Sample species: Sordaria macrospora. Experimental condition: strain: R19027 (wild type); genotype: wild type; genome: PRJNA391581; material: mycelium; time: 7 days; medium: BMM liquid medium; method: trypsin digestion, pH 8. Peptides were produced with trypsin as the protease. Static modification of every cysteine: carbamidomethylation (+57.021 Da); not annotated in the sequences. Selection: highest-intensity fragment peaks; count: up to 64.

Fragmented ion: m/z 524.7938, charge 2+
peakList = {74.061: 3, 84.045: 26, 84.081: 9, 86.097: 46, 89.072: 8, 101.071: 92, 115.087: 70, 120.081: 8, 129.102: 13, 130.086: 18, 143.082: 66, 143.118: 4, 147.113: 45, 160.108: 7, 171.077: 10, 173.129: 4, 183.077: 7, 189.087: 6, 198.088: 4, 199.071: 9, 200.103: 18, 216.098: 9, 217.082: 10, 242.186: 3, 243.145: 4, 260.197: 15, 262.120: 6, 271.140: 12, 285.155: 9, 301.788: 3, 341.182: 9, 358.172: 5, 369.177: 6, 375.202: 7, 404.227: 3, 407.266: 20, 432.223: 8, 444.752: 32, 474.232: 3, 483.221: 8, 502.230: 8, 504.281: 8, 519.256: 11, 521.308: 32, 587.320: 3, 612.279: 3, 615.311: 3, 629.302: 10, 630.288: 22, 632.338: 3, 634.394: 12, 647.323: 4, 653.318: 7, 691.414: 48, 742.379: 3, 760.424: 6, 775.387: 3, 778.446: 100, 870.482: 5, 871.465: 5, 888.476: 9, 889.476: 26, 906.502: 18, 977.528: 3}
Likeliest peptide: AAQSGLNFIK (99%)
Elemental formula: C47H77N13O14
Monoisotopic mass: 1047.5713 Da
From protein: Succinate--CoA ligase [ADP-forming] subunit beta, mitochondrial (SMACR_00014, A0A8S8ZFW9)
Protein positions: 288-297
Identified fragments: 147.113 (y1) | 260.197 (y2) | 407.266 (y3) | 521.308 (y4) | 634.394 (y5) | 691.414 (y6) | 778.446 (y7) | 906.502 (y8) | 143.082 (b2) | 271.140 (b3) | 358.172 (b4) | 129.102 (y1-H2O) | 130.086 (y1-NH3) | 242.186 (y2-H2O) | 504.281 (y4-NH3) | 889.476 (y8-NH3) | 444.752 (y8-H2O++) | 115.087 (a2) | 243.145 (a3) | 198.088 (int. QS-H2O) | 200.103 (int. AQ) | 216.098 (int. QS) | 262.120 (int. NF) | 285.155 (int. GLN) | 375.202 (int. LNF) | 432.223 (int. GLNF) | 84.045 (immonium Q-NH3) | 84.081 (immonium K-NH3) | 86.097 (immonium L/I) | 101.071 (immonium Q) | 120.081 (immonium F)